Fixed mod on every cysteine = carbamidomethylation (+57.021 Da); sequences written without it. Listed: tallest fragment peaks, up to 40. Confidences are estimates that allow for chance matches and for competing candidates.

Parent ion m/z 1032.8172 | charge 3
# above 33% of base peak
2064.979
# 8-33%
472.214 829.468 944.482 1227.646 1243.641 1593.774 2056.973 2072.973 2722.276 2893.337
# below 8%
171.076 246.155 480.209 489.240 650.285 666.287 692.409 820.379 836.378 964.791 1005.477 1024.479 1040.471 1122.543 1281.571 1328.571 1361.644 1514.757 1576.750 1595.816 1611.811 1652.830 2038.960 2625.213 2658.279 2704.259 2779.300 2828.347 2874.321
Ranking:
1. GFP(ox)GPP(ox)GPDGLP(ox)GSM(ox)GPP(ox)GTP(ox)SVDHGFLVTR: 30%
2. GFP(ox)GPP(ox)GP(ox)DGLP(ox)GSM(ox)GPP(ox)GTPSVDHGFLVTR: 5%
Positional isomers that this scan does not fully resolve.
Ions assigned for the leading candidate:
472.214 b5
480.209 internal PP(ox)GPD
692.409 y6
829.468 y7
964.791 y29^3
1024.479 b11
1243.641 y11
1281.571 b14
1361.644 y27^2
1514.757 y14
1611.811 y15
2072.973 y20
2625.213 y26
2658.279 y27-CH4SO
2704.259 y27-H2O
2722.276 y27
2779.300 y28
2828.347 y29-CH4SO
2874.321 y29-H2O

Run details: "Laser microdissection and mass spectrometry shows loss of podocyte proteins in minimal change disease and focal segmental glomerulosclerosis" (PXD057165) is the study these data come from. Biological source: Homo sapiens. Recorded for this sample: material: kidney glomeruli (laser-microdissected, FFPE biopsy); clinical group: membranous nephropathy. Proteins were cut into peptides with trypsin. Mass spectrometer: Q Exactive.